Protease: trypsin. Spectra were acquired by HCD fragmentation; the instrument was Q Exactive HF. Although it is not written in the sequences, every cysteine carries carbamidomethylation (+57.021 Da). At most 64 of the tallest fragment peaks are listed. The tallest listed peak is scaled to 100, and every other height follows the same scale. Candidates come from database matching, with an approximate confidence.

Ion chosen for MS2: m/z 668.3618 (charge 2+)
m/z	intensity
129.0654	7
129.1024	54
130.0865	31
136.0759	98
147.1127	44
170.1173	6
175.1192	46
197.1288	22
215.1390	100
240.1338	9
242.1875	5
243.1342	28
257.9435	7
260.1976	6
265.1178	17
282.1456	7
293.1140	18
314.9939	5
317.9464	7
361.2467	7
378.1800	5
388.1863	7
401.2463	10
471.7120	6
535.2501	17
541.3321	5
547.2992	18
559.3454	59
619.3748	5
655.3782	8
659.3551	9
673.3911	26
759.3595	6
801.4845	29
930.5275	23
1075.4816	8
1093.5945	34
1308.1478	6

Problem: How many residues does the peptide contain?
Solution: 11 amino acid residues.

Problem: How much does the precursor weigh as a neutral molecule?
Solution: 1334.709 Da [(m/z − 1.00728) × 2].

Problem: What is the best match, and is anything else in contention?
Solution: EIYEKNPTTIK
Certainty: confident, 99%

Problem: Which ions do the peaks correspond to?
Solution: 215.1390 [a2+]; 136.0759 [Imm-Y]; 559.3454 [y5+]; 129.1024 [y1-H2O+]; 147.1127 [y1+]; 1093.5945 [y9+]; 130.0865 [y1-NH3+]; 801.4845 [y7+]; 243.1342 [b2+]; 673.3911 [y6+]; 930.5275 [y8+]; 293.1140 [internal YE]; 547.2992 [y9++]; 535.2501 [internal YEKN]; 265.1178 [internal YE-CO]; 401.2463 [y7++]; 659.3551 [precursor-H2O++]; 655.3782 [y6-H2O+]; 361.2467 [y3+]; 388.1863 [b3-H2O+]; 260.1976 [y2+]; 242.1875 [y2-H2O+]; 541.3321 [y5-H2O+]

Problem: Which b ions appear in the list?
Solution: b2.

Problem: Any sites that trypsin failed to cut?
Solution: Yes: after K5 (1 in all).

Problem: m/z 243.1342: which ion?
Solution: Peak at m/z 243.1342, assigned b2+: the first 2 residues (EI), charge 1+.

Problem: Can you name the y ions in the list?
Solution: y1, y2, y3, y5, y6, y7, y8 and y9.